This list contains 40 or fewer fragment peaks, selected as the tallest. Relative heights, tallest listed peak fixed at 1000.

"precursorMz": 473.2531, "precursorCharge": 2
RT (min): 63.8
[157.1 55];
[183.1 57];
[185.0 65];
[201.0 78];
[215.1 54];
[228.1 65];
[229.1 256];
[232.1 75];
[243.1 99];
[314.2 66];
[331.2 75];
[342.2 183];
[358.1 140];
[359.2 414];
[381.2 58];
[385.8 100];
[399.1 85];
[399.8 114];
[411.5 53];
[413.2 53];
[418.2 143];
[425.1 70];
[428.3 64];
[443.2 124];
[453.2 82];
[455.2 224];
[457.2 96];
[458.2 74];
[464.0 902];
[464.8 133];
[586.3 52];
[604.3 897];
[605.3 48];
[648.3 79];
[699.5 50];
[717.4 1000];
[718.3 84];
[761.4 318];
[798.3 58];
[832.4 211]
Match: IN(+0.98)IEGSVGR, probability 0.98
PTMs: deamidation on N2
Monoisotopic mass: 944.4927 Da
Intensity explained: 69%
Bond coverage: 6 of 8
Precursor neutral mass: 944.492 Da
Order not fixed by the main ion series: E4-G5, G8-R9
Assigned peaks:
- y(1)-H2O, 157.1
- a(2), 201.0
- y(2)-NH3, 215.1
- b(2), 229.1
- y(2), 232.1
- y(3), 331.2
- b(3), 342.2
- y(7)++, 359.2
- y(4), 418.2
- b(4)-H2O, 453.2
- y(5)-H2O, 457.2
- p-H2O++, 464.0
- y(6)-H2O, 586.3
- y(6), 604.3
- y(6) M+1, 605.3
- y(7)-H2O, 699.5
- y(7), 717.4
- y(7) M+1, 718.3
- y(8), 832.4

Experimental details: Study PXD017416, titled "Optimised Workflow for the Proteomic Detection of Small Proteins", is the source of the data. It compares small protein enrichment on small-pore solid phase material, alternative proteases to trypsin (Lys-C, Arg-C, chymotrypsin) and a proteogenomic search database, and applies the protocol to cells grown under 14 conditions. Conditions of this sample: organism: Bacillus subtilis; strain: 168 trp+; material: cells; extract: Arg-C digest; method: LTQ Orbitrap Elite, CID. Protease for the digest: trypsin. MS2 fragmentation method: CID. Fragments were measured at unit resolution, so match them within 0.5 m/z.